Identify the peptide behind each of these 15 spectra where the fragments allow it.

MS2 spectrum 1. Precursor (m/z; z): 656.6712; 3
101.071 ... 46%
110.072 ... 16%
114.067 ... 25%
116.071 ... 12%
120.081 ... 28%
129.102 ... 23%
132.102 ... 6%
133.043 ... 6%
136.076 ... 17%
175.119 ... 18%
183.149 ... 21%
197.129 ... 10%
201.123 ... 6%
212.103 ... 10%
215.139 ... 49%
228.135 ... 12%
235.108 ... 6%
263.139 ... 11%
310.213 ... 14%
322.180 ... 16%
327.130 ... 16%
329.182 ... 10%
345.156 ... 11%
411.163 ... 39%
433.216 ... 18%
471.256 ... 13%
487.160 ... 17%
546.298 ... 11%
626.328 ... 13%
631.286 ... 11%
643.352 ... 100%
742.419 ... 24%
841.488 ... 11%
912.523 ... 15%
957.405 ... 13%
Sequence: [Carbamidomethyl]-DKGIC[Carbamidomethyl]PNDVAVVPISGNR
Est. probability: 65%
Marked peaks:
- 133.04: C(cam) immonium
- 175.12: y1
- 310.21: internal-VPI
- 322.18: y6++
- 327.13: internal-PND
- 433.22: y4
- 471.26: b4
- 487.16: internal-C[Carbamidomethyl]PND
- 546.30: y5
- 626.33: y6-NH3
- 631.29: b5
- 643.35: y6
- 742.42: y7
- 841.49: y8
- 912.52: y9
- 957.41: b8

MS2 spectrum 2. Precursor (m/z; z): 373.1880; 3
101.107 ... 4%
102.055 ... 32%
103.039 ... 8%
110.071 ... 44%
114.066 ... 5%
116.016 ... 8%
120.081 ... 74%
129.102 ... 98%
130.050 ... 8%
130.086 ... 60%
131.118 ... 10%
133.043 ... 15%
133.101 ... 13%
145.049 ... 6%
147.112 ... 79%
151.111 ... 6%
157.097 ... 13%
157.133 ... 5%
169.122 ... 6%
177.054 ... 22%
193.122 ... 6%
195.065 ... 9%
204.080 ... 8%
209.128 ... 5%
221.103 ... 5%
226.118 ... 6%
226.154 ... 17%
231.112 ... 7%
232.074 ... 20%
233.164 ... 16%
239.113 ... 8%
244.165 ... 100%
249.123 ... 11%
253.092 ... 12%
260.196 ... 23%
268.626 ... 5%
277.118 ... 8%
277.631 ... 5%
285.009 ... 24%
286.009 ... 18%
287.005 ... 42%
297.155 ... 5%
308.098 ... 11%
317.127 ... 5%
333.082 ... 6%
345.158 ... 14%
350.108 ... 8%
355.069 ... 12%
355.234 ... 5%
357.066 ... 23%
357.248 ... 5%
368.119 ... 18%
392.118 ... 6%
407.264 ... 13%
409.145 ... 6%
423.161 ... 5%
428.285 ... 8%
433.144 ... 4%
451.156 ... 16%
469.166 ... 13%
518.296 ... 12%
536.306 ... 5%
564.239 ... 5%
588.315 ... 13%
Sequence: DDHTLEFLK
Est. probability: 99%
Theoretical neutral mass: 1116.5451 Da | Species: Rattus norvegicus
Marked peaks:
- 101.11: K immonium
- 102.06: E immonium
- 110.07: H immonium
- 120.08: F immonium
- 129.10: y1-H2O
- 130.09: y1-NH3
- 147.11: y1
- 260.20: y2
- 350.11: b3-H2O
- 368.12: b3
- 407.26: y3
- 451.16: b4-H2O
- 469.17: b4
- 518.30: y4-H2O
- 536.31: y4
- 564.24: b5-H2O

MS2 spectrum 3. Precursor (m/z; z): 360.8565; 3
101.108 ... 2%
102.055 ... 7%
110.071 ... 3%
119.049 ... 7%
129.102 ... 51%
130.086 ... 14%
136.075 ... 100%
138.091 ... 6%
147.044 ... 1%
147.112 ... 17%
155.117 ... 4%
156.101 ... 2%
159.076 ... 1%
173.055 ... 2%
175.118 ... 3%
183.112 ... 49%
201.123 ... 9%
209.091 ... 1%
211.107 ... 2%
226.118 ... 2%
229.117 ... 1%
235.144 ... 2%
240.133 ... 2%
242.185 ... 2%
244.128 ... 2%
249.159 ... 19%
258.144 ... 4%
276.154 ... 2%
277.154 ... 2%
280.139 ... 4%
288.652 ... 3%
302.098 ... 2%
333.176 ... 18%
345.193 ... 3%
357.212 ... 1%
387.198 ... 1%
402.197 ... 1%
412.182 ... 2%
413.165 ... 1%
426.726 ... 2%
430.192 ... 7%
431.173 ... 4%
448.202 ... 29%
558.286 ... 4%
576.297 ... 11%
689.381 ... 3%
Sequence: EVYIKN[Deamidated]GEK
Est. probability: 99%
Theoretical neutral mass: 1079.5499 Da
Marked peaks:
- 101.11: K immonium
- 102.06: a1
- 129.10: y1-H2O
- 130.09: y1-NH3
- 136.08: Y immonium
- 147.11: y1
- 173.06: internal-N[Deamidated]G
- 201.12: a2
- 211.11: b2-H2O
- 229.12: b2
- 242.19: internal-IK
- 244.13: internal-KN[Deamidated]
- 249.16: internal-YI-CO
- 258.14: y2-H2O
- 276.15: y2
- 277.15: internal-YI
- 280.14: y5-NH3++
- 288.65: y5++
- 302.10: internal-N[Deamidated]GE
- 333.18: y3
- 345.19: y6++
- 357.21: internal-IKN[Deamidated]
- 426.73: y7++
- 430.19: y4-H2O
- 431.17: y4-NH3
- 448.20: y4
- 558.29: y5-H2O
- 576.30: y5
- 689.38: y6

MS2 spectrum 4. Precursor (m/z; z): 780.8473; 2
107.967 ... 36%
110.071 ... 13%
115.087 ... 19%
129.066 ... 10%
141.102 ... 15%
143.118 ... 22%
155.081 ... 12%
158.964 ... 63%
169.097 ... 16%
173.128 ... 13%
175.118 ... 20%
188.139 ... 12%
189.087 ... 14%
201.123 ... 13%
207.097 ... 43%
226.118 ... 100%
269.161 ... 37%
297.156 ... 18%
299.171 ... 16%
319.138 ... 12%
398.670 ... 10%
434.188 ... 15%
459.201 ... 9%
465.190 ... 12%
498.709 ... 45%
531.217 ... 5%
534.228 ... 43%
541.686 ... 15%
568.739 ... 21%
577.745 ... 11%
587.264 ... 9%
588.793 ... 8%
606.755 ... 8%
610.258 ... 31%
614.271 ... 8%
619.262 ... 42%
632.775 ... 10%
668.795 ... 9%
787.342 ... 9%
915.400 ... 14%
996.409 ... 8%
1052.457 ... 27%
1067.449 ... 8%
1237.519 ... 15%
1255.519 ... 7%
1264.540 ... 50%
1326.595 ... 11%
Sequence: AGPAPDHQAEASTVTS + a sodium ion in place of a proton (+21.982 Da) (site open)
Est. probability: 90%
Species: Rattus norvegicus
Marked peaks:
- 110.07: H immonium
- 129.07: b2
- 141.10: internal-PA-CO
- 155.08: internal-GP
- 169.10: internal-PA
- 173.13: internal-TV-CO
- 189.09: y2-H2O
- 201.12: internal-TV
- 207.10: y2
- 226.12: b3
- 269.16: a4
- 297.16: b4
- 498.71: b10++
- 534.23: b11++
- 568.74: b12-H2O++
- 577.75: b12++
- 619.26: b13-H2O++
- 632.78: y12++
- 668.80: b14-H2O++
- 787.34: y8
- 915.40: y9
- 996.41: b10
- 1052.46: y10
- 1067.45: b11
- 1237.52: b13-H2O
- 1255.52: b13
- 1264.54: y12

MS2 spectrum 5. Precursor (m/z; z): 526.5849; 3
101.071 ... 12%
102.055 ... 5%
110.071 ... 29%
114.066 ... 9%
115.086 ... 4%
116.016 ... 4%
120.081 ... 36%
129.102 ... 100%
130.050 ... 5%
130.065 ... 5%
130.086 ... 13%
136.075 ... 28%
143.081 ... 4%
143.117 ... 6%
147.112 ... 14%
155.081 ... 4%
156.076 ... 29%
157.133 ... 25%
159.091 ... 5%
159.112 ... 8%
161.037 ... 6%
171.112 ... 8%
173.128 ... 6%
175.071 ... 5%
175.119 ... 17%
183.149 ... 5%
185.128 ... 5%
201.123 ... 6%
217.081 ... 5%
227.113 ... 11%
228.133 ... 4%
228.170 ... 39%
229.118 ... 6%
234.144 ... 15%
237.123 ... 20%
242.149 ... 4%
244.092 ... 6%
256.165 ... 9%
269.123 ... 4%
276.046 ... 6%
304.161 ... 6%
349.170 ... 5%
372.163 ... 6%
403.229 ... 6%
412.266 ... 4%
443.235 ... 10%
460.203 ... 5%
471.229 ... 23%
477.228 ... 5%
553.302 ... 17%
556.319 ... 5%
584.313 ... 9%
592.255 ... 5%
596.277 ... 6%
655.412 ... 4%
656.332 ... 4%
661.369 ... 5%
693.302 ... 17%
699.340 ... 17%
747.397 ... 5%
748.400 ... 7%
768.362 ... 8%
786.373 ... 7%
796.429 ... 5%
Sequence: [Carbamyl]-RDGVLDSVTDQDSK
Est. probability: 75%
Marked peaks:
- 101.07: Q immonium
- 129.10: y1-H2O
- 130.09: y1-NH3
- 147.11: y1
- 227.11: b4-H2O++
- 234.14: y2
- 349.17: y3
- 372.16: b3
- 443.24: a4
- 460.20: y4-NH3
- 471.23: b4
- 477.23: y4
- 556.32: a5
- 584.31: b5
- 592.26: y5
- 693.30: y6
- 699.34: b6
- 768.36: b7-H2O
- 786.37: b7

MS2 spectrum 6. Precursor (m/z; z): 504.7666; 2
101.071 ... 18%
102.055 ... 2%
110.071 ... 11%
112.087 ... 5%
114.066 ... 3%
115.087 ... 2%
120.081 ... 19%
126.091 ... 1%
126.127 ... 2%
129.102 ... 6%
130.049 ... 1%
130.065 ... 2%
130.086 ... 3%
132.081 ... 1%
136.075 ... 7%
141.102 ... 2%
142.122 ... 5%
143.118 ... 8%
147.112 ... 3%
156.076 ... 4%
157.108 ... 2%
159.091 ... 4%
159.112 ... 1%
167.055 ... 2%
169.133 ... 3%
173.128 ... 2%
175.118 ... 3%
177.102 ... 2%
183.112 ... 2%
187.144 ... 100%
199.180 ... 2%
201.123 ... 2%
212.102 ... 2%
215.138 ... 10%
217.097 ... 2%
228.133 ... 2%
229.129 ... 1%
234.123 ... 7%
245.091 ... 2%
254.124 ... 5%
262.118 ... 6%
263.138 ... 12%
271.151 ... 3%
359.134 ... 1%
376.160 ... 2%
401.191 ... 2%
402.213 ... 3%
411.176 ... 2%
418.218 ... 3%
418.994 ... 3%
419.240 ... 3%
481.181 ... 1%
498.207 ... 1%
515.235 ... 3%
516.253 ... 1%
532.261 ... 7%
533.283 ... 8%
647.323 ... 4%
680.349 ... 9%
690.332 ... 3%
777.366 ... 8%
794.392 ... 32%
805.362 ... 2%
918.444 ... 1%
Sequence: TLNFNRPF
Est. probability: 99%
Theoretical neutral mass: 1007.5189 Da | Species: Rattus norvegicus
Marked peaks:
- 112.09: R-NH3 immonium
- 120.08: F immonium
- 187.14: a2
- 215.14: b2
- 228.13: internal-LN
- 234.12: internal-NF-CO
- 262.12: internal-NF
- 263.14: y2
- 271.15: internal-NR
- 376.16: internal-NFN
- 402.21: y3-NH3
- 418.22: internal-FNR
- 419.24: y3
- 516.25: y4-NH3
- 532.26: internal-NFNR
- 533.28: y4
- 680.35: y5
- 777.37: y6-NH3
- 794.39: y6

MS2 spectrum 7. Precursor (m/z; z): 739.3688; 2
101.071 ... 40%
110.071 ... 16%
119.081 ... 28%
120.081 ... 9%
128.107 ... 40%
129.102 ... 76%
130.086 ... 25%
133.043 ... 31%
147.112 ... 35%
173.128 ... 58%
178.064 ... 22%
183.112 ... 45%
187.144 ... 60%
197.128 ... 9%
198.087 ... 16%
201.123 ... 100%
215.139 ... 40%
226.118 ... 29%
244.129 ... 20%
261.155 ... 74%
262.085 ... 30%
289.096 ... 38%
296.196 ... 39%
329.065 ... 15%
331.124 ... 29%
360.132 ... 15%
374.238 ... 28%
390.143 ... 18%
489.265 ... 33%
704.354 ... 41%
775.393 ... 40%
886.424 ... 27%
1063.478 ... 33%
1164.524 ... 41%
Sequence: VTITC[Carbamidomethyl]QASQN[Deamidated]INK
Est. probability: 98%
Theoretical neutral mass: 1476.7242 Da
Marked peaks:
- 101.07: Q immonium
- 129.10: y1-H2O
- 130.09: y1-NH3
- 133.04: C(cam) immonium
- 147.11: y1
- 173.13: a2
- 183.11: b2-H2O
- 187.14: internal-TI-CO
- 197.13: internal-TI-H2O
- 201.12: b2
- 215.14: internal-TI
- 244.13: y2-NH3
- 261.16: y2
- 262.09: internal-TC[Carbamidomethyl]
- 289.10: internal-C[Carbamidomethyl]Q
- 296.20: b3-H2O
- 331.12: internal-SQN[Deamidated]
- 360.13: internal-C[Carbamidomethyl]QA
- 374.24: y3
- 390.14: internal-TC[Carbamidomethyl]Q
- 489.27: y4
- 704.35: y6
- 775.39: y7
- 886.42: y8-NH3
- 1063.48: y9
- 1164.52: y10

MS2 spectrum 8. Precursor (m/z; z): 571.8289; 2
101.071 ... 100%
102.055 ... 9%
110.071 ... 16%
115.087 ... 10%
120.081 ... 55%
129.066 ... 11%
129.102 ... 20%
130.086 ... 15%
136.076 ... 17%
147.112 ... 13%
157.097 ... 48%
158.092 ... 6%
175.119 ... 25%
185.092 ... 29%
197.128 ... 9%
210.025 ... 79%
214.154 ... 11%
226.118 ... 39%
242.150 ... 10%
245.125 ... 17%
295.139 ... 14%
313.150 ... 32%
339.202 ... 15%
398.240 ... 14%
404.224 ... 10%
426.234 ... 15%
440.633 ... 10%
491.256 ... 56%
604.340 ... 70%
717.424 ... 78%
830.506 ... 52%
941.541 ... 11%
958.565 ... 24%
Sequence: SPQLLISAASR
Est. probability: 75%
Marked peaks:
- 101.07: Q immonium
- 157.10: a2
- 158.09: y1-NH3
- 175.12: y1
- 185.09: b2
- 214.15: internal-QL-CO
- 226.12: internal-PQ
- 242.15: internal-QL
- 245.13: y2-NH3
- 295.14: b3-H2O
- 313.15: b3
- 339.20: internal-PQL
- 398.24: a4
- 404.22: y4
- 426.23: b4
- 491.26: y5
- 604.34: y6
- 717.42: y7
- 830.51: y8
- 941.54: y9-NH3
- 958.57: y9

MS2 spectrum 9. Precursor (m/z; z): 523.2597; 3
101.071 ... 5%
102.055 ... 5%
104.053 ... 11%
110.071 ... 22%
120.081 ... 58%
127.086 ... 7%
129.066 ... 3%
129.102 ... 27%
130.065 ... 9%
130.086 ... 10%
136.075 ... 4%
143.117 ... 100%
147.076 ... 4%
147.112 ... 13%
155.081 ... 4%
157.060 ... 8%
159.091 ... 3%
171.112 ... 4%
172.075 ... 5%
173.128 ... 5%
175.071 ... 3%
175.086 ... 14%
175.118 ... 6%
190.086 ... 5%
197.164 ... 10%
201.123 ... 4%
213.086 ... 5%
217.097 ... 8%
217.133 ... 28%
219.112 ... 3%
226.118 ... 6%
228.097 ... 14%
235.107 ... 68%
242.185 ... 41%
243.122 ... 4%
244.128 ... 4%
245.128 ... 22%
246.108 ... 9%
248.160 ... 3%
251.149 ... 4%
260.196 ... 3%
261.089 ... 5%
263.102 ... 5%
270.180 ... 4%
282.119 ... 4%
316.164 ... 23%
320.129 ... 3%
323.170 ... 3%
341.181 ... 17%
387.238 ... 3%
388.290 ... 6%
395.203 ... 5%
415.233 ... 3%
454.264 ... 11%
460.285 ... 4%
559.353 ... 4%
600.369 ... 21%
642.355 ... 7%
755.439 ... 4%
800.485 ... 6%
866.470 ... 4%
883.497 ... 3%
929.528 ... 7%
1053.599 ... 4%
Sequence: DFSSAMESLPDKLK
Est. probability: 95%
Theoretical neutral mass: 1566.7600 Da | Species: Rattus norvegicus
Marked peaks:
- 102.06: E immonium
- 104.05: M immonium
- 120.08: F immonium
- 129.10: y1-H2O
- 130.09: y1-NH3
- 147.11: y1
- 228.10: internal-SSA-H2O
- 235.11: a2
- 242.19: y2-H2O
- 246.11: internal-SSA
- 260.20: y2
- 263.10: b2
- 341.18: internal-PDK
- 388.29: y3
- 454.26: internal-LPDK
- 600.37: y5
- 800.49: y7
- 929.53: y8

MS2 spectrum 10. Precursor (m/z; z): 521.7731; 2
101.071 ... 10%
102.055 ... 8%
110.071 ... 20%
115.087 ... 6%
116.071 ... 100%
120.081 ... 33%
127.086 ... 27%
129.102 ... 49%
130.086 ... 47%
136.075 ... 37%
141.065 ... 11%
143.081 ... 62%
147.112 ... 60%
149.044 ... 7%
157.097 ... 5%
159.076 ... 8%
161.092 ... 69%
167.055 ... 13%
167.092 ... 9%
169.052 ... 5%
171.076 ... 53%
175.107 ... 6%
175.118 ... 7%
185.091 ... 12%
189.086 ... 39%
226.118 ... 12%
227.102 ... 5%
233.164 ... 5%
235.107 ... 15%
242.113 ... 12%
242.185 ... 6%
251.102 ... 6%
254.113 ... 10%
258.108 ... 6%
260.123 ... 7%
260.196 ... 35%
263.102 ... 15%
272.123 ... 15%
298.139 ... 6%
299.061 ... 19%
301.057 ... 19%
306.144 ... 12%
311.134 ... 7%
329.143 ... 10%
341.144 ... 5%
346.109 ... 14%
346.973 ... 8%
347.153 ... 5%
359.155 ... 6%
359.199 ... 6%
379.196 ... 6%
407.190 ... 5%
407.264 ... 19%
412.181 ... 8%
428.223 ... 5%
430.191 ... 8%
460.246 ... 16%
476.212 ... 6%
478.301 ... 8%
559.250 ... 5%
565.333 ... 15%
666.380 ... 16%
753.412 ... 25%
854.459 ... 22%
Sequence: STTSTSAFLK
Est. probability: 99%
Theoretical neutral mass: 1041.5342 Da | Species: Rattus norvegicus
Marked peaks:
- 120.08: F immonium
- 129.10: y1-H2O
- 130.09: y1-NH3
- 141.07: internal-SA-H2O
- 147.11: y1
- 159.08: internal-SA
- 161.09: a2
- 171.08: b2-H2O
- 189.09: b2
- 242.11: internal-TSA-H2O
- 242.19: y2-H2O
- 260.12: internal-TSA
- 260.20: y2
- 272.12: b3-H2O
- 306.14: internal-SAF
- 347.15: internal-STSA
- 359.16: b4-H2O
- 407.19: internal-TSAF
- 407.26: y3
- 478.30: y4
- 565.33: y5
- 666.38: y6
- 753.41: y7
- 854.46: y8

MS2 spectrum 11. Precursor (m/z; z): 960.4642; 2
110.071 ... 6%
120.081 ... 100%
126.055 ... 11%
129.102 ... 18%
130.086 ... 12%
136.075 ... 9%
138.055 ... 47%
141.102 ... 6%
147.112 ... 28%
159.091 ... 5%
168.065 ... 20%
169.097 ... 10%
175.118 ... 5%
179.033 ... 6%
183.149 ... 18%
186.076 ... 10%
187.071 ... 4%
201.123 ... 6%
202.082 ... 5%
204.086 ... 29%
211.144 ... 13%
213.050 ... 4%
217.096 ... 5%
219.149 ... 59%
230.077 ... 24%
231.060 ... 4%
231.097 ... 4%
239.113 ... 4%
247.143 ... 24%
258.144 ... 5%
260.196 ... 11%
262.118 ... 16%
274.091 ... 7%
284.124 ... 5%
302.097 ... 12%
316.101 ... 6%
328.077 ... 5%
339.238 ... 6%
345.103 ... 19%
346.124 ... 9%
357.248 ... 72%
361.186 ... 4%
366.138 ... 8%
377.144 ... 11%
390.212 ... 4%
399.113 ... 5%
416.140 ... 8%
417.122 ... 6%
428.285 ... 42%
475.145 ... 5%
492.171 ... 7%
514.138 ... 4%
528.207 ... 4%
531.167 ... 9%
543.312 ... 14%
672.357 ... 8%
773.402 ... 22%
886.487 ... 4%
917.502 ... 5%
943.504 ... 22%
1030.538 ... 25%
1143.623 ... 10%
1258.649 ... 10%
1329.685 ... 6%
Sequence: VFNN[Deamidated]DADLSGITEDAPLK
Est. probability: 90%
Other contenders: VFN[Deamidated]NDADLSGITEDAPLK (prob. 5%)
Theoretical neutral mass: 1918.9160 Da | Species: Rattus norvegicus
Marked peaks for the first candidate:
- 120.08: F immonium
- 129.10: y1-H2O
- 130.09: y1-NH3
- 141.10: internal-AP-CO
- 147.11: y1
- 169.10: internal-AP
- 183.15: internal-PL-CO
- 187.07: internal-DA
- 201.12: internal-LS
- 202.08: internal-NN[Deamidated]-CO
- 211.14: internal-PL
- 219.15: a2
- 230.08: internal-NN[Deamidated]
- 231.06: internal-N[Deamidated]D
- 231.10: internal-TE
- 247.14: b2
- 258.14: internal-LSG
- 260.20: y2
- 262.12: internal-FN
- 284.12: internal-DAP
- 302.10: internal-N[Deamidated]DA
- 339.24: y3-H2O
- 345.10: internal-NN[Deamidated]D
- 346.12: internal-TED
- 357.25: y3
- 361.19: b3
- 377.14: internal-FNN[Deamidated]
- 416.14: internal-NN[Deamidated]DA
- 417.12: internal-N[Deamidated]DAD
- 428.29: y4
- 492.17: internal-FNN[Deamidated]D
- 543.31: y5
- 672.36: y6
- 773.40: y7
- 886.49: y8
- 943.50: y9
- 1030.54: y10
- 1143.62: y11
- 1258.65: y12
- 1329.69: y13

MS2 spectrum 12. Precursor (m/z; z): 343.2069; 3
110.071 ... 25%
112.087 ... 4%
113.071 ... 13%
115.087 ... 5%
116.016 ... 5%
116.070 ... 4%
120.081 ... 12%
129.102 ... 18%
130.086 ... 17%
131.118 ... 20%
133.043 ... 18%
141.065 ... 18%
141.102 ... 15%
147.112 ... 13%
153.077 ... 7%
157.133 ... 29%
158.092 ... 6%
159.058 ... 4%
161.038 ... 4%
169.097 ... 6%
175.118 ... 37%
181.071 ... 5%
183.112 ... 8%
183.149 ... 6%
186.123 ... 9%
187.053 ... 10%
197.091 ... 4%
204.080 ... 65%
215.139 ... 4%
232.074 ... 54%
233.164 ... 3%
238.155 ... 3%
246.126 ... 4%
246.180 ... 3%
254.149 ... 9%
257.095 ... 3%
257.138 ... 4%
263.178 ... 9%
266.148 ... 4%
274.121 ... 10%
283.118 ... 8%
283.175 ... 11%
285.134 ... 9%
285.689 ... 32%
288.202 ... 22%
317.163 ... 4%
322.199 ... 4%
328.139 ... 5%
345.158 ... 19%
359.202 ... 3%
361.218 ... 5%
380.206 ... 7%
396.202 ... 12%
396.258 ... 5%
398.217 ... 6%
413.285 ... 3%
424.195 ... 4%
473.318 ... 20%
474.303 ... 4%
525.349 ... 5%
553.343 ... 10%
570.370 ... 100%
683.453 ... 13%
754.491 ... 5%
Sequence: LC[Carbamidomethyl]AIPK[Carbamidomethyl]LR
Est. probability: 90%
Theoretical neutral mass: 1026.6008 Da | Species: Rattus norvegicus
Marked peaks:
- 112.09: R-NH3 immonium
- 133.04: C(cam) immonium
- 158.09: y1-NH3
- 175.12: y1
- 246.13: a2
- 274.12: b2
- 285.69: y4++
- 288.20: y2
- 317.16: a3
- 345.16: b3
- 396.26: internal-IPK[Carbamidomethyl]
- 473.32: y3
- 553.34: y4-NH3
- 570.37: y4
- 683.45: y5
- 754.49: y6

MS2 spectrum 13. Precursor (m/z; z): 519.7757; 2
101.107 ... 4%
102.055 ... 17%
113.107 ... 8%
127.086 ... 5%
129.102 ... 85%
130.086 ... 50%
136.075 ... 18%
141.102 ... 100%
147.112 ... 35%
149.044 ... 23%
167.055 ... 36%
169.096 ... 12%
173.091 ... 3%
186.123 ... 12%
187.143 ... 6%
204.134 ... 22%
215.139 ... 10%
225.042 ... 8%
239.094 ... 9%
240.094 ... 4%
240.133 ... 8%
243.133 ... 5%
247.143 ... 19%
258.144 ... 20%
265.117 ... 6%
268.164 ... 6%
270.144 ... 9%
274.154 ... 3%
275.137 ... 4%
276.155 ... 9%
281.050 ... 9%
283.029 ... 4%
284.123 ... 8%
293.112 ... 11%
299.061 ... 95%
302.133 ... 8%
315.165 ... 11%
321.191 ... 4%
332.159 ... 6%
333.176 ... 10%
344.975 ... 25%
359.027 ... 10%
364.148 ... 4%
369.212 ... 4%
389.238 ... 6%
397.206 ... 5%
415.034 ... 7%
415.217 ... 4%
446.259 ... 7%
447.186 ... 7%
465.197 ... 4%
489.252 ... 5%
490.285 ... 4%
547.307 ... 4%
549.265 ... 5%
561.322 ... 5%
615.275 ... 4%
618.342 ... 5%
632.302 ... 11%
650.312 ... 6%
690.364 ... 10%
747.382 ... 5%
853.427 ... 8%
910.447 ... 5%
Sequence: [Carbamidomethyl]-KYEATLEK
Est. probability: 60%
Other contenders: K[Carbamidomethyl]YEATLEK (prob. 15%)
Marked peaks for the first candidate:
- 101.11: K immonium
- 102.06: E immonium
- 129.10: y1-H2O
- 130.09: y1-NH3
- 136.08: Y immonium
- 147.11: y1
- 186.12: b1
- 258.14: y2-H2O
- 275.14: b4++
- 276.16: y2
- 284.12: internal-EAT-H2O
- 302.13: internal-EAT
- 321.19: a2
- 332.16: b2-NH3
- 364.15: internal-YEA
- 389.24: y3
- 415.22: internal-EATL
- 465.20: internal-YEAT
- 490.29: y4
- 549.27: b4
- 561.32: y5
- 632.30: b5-H2O
- 650.31: b5
- 690.36: y6
- 853.43: y7

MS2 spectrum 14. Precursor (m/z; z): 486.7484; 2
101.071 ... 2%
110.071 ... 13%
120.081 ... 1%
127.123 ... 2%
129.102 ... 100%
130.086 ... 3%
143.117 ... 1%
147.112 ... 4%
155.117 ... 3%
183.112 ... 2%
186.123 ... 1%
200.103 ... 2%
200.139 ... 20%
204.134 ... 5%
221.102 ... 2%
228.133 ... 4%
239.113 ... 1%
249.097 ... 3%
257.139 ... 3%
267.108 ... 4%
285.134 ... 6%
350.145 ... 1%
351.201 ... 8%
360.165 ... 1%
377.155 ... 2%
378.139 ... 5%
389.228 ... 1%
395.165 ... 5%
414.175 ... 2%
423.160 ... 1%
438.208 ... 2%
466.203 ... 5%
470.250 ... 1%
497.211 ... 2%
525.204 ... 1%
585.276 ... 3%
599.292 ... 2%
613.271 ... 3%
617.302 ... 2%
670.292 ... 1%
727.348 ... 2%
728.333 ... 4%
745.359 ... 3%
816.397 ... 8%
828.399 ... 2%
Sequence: [Carbamidomethyl]-VAQEHFGK
Est. probability: 90%
Theoretical neutral mass: 971.4825 Da
Marked peaks:
- 101.07: Q immonium
- 110.07: H immonium
- 120.08: F immonium
- 129.10: a1
- 130.09: y1-NH3
- 147.11: y1
- 186.12: y2-H2O
- 200.10: internal-AQ
- 200.14: a2
- 204.13: y2
- 228.13: b2
- 239.11: internal-EH-CO
- 249.10: internal-EH-H2O
- 257.14: internal-HF-CO
- 267.11: internal-EH
- 285.13: internal-HF
- 351.20: y3
- 377.16: internal-QEH-H2O
- 395.17: internal-QEH
- 414.18: internal-EHF
- 466.20: internal-AQEH
- 470.25: y4-H2O
- 599.29: y5-H2O
- 617.30: y5
- 727.35: y6-H2O
- 728.33: y6-NH3
- 745.36: y6
- 816.40: y7

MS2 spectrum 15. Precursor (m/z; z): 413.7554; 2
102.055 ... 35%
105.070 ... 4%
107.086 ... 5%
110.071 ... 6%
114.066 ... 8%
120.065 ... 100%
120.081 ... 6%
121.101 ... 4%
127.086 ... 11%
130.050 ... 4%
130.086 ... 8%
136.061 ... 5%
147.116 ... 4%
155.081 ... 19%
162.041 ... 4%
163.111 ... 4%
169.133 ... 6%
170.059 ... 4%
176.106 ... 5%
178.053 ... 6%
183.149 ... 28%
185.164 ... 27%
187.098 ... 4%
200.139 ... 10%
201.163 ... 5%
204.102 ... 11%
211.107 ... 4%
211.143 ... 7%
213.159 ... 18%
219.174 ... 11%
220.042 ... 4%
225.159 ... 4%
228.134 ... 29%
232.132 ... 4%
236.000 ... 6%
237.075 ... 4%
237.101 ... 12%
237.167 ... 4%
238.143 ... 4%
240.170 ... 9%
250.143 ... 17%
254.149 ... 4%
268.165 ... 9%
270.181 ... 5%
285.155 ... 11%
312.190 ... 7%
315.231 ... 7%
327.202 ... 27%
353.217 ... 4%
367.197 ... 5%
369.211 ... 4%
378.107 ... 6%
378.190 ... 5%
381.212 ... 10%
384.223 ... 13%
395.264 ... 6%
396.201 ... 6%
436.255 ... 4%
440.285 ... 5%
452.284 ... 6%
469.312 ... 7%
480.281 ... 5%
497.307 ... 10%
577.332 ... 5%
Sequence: VLNLGPIT
Est. probability: 98%
Theoretical neutral mass: 825.4960 Da | Species: Rattus norvegicus
Marked peaks:
- 102.06: y1-H2O
- 120.07: y1
- 185.16: a2
- 213.16: b2
- 268.17: internal-LGP
- 285.16: internal-NLG
- 312.19: y3-H2O
- 327.20: b3
- 369.21: y4-H2O
- 440.29: b4
- 469.31: a5
- 480.28: b5-NH3
- 497.31: b5
- 577.33: b6-NH3

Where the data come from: Source species: Rattus norvegicus. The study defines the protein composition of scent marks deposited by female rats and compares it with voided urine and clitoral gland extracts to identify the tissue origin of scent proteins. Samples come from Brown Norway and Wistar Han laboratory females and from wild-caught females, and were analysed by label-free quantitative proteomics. Cleavage enzyme: trypsin.